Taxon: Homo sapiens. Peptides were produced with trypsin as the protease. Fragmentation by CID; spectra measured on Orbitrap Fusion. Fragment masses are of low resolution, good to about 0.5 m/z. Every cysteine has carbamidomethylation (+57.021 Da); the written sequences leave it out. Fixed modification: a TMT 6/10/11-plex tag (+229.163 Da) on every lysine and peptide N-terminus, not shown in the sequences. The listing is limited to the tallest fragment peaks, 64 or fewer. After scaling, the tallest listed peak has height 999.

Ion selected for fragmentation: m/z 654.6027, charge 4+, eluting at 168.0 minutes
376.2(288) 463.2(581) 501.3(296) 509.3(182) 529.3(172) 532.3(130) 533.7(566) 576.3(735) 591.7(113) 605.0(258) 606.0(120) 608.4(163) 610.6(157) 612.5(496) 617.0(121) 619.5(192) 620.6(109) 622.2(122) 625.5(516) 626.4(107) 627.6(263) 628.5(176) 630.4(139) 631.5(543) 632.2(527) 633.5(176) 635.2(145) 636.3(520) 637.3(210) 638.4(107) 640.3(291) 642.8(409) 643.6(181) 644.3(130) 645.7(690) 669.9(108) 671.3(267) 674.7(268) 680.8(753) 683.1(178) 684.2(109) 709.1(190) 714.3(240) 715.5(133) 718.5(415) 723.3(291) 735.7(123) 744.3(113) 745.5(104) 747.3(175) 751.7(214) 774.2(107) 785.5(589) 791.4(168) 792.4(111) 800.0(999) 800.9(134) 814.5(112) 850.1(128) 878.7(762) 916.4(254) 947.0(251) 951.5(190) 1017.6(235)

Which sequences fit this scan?
WNLAAMTPHDFIEHFLSK
Confidence in the match: 0.99

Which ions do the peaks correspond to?
y1 376.2; y2 463.2; y11 3+ 533.7; y3 576.3; b15 3+ 680.8; y9 2+ 683.1; b4 714.3; b16 3+ 718.5; y4 723.3; y10 2+ 751.7; b5 785.5; y11 2+ 800.0; b13 2+ 878.7; b6 916.4; b14 2+ 947.0; y14 2+ 951.5

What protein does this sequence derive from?
G1/S-specific cyclin-D1 (CCND1, P24385), residues 150 to 167.

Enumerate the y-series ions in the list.
y1, y2, y3, y4, y9, y10, y11 and y14.

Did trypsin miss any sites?
No missed cleavages.

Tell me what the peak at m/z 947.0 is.
The annotation at m/z 947.0 is b14 2+, which stands for the first 14 residues (WNLAAMTPHDFIEH), charge 2+.